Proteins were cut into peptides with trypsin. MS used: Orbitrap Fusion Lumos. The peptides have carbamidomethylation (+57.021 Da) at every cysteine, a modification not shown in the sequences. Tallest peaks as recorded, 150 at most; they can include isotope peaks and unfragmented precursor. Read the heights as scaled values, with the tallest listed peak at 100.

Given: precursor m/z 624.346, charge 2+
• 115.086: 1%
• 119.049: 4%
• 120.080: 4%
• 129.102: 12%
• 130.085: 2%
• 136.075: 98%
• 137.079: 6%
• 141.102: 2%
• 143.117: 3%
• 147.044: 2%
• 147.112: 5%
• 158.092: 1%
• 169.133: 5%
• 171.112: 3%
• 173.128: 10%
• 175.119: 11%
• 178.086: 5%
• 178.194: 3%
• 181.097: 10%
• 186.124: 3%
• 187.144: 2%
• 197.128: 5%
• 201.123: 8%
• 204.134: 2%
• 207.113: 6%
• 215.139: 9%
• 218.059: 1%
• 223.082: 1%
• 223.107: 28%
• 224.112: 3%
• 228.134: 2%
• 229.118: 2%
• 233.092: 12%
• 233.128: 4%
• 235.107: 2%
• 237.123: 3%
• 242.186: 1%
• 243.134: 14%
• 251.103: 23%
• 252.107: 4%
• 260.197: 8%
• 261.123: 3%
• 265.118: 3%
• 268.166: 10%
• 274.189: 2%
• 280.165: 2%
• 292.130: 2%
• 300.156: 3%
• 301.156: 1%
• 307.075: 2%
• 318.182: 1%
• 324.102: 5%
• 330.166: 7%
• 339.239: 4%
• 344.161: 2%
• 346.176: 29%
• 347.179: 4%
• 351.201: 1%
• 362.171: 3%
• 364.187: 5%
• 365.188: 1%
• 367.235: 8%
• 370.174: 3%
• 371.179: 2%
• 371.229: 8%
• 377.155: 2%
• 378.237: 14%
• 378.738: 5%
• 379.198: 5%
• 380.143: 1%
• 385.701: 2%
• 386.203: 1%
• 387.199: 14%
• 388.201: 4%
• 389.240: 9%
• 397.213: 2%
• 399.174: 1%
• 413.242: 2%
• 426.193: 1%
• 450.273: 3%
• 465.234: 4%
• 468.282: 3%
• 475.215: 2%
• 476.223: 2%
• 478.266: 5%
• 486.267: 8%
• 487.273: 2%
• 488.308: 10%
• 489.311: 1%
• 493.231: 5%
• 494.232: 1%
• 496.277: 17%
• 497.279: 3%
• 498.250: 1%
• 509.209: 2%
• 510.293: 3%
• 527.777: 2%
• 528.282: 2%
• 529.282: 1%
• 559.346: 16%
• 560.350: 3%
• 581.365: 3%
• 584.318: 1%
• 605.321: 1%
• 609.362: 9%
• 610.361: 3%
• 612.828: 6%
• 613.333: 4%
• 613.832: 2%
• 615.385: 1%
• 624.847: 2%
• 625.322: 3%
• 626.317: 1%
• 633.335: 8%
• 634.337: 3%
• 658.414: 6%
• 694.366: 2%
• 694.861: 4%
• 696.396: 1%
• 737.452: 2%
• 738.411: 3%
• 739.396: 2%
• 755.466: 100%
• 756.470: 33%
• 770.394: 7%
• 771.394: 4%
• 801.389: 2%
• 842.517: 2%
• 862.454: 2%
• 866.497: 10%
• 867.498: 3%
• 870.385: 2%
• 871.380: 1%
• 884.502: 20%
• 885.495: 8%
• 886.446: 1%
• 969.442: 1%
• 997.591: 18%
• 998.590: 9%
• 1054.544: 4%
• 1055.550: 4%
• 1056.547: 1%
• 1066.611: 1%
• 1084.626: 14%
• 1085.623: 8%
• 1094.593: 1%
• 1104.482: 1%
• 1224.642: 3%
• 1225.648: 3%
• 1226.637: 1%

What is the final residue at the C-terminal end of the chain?
Residue: lysine (K).

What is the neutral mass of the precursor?
A neutral mass of 1246.677 Da follows from (m/z − 1.00728) × 2.

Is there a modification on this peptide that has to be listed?
None to report.

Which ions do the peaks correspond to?
129.102 = y_1-H2O, 130.085 = y_1-NH3, 136.075 = imm Y, 137.079 = imm Y iso1, 143.117 = int(VA-CO), 147.112 = y_1, 169.133 = int(PV-CO), 171.112 = int(VA), 173.128 = int(SL-CO), 197.128 = int(PV), 201.123 = int(SL), 215.139 = int(LE-CO), 223.107 = a_2, 224.112 = a_2 iso1, 229.118 = int(VE), 233.092 = b_2-H2O, 242.186 = y_2-H2O, 243.134 = int(LE), 251.103 = b_2, 252.107 = b_2 iso1, 260.197 = y_2, 268.166 = int(PVA), 300.156 = int(AVE), 301.156 = int(AVE) iso1, 330.166 = int(SLE), 346.176 = b_3-H2O, 347.179 = b_3-H2O iso1, 364.187 = b_3, 365.188 = b_3 iso1, 367.235 = int(PVAV), 371.229 = y_3-H2O, 378.237 = y_7++, 378.738 = y_7++ iso1, 389.240 = y_3, 413.242 = int(AVEL), 465.234 = a_4, 475.215 = b_4-H2O, 488.308 = y_4, 489.311 = y_4 iso1, 493.231 = b_4, 494.232 = b_4 iso1, 496.277 = int(PVAVE), 497.279 = int(PVAVE) iso1, 559.346 = y_5, 560.350 = y_5 iso1, 609.362 = int(PVAVEL), 610.361 = int(PVAVEL) iso1, 658.414 = y_6, 737.452 = y_7-H2O, 755.466 = y_7, 756.470 = y_7 iso1, 866.497 = y_8-H2O, 867.498 = y_8-H2O iso1, 884.502 = y_8, 997.591 = y_9, 998.590 = y_9 iso1, 1066.611 = y_10-H2O, 1084.626 = y_10, 1085.623 = y_10 iso1

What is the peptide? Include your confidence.
YSLEPVAVELK
Conf.: very strong, 99%
Alternatives: none close
Further peaks fit a co-eluting peptide: YCGKPYTYAYGLGLNHFVPDR (4+, m/z 623.55): 175.119 = y_1, 324.102 = b_2, 387.199 = y_3, 486.267 = y_4, 633.335 = y_5, 770.394 = y_6, 870.385 = b_7, 1054.544 = y_9, 1104.482 = b_9, 1224.642 = y_11